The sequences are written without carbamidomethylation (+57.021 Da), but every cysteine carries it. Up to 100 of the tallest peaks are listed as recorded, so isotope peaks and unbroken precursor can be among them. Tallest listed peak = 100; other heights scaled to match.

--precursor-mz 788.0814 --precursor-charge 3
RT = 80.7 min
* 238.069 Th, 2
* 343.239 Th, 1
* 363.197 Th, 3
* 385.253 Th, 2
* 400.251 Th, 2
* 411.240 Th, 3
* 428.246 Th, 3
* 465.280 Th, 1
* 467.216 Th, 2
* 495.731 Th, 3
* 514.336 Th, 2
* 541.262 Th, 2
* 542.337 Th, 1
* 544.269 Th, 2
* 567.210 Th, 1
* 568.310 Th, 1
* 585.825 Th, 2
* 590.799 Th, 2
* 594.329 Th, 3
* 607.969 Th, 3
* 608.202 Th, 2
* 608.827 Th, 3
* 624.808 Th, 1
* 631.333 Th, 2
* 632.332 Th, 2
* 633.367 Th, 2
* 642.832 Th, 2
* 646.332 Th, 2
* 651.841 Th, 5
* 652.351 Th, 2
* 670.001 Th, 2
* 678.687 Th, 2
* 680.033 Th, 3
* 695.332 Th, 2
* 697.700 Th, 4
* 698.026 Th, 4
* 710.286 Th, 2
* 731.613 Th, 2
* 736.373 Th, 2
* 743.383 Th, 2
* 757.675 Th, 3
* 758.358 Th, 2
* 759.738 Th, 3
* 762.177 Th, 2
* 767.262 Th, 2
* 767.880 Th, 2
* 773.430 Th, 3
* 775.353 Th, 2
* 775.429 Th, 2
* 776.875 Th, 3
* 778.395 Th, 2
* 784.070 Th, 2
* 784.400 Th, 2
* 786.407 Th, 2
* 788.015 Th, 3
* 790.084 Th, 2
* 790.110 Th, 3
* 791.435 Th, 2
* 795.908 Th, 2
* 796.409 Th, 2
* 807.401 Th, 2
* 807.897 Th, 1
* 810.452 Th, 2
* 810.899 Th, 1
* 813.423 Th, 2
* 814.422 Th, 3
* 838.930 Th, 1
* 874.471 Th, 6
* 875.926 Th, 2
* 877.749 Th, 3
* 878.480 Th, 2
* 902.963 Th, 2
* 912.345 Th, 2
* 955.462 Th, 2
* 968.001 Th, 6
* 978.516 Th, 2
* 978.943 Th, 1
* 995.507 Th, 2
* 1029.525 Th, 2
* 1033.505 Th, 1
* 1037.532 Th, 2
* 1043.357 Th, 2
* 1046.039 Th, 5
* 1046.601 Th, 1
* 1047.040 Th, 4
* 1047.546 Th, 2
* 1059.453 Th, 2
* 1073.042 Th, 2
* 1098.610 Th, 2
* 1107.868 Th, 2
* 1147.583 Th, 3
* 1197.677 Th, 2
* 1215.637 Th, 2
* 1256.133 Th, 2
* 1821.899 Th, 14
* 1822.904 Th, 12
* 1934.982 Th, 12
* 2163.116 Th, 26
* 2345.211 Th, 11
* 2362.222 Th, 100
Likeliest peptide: SLAGVIAHEISHSWTGNLVTNR, secure
Chemical formula: C103H164N32O32 | Monoisotopic mass: 2361.2189 Da | Backbone bonds with an ion: 12 of 21 | Measured neutral mass: 2361.222 Da | Order not shown by the fragments: S1-A3, G4-V5, I10-S11, G16-T20, N21-R22
Interpreted peaks:
m/z 773.430: y7+
m/z 874.471: y8+
m/z 1147.583: y10+
m/z 642.832: y11++
m/z 807.401: y14++
m/z 875.926: y15++
m/z 1821.899: y16+
m/z 1934.982: y17+
m/z 968.001: y17++
m/z 1046.039: y19++
m/z 428.246: b5+
m/z 878.480: b9+
m/z 1215.637: b12+
m/z 651.841: b13++
m/z 1037.532: b20++
m/z 1073.042: y20-NH3++
m/z 786.407: b15-H2O++
m/z 978.516: b19-NH3++
m/z 2362.222: prec+
m/z 807.897: y14++ isotope
m/z 1822.904: y16+ isotope

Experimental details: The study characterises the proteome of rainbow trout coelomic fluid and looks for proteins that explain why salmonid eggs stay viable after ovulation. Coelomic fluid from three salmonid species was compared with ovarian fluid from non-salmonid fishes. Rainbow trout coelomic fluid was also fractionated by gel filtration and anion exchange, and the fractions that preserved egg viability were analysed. Cleaved with trypsin. The experiment used timsTOF Pro as its mass spectrometer.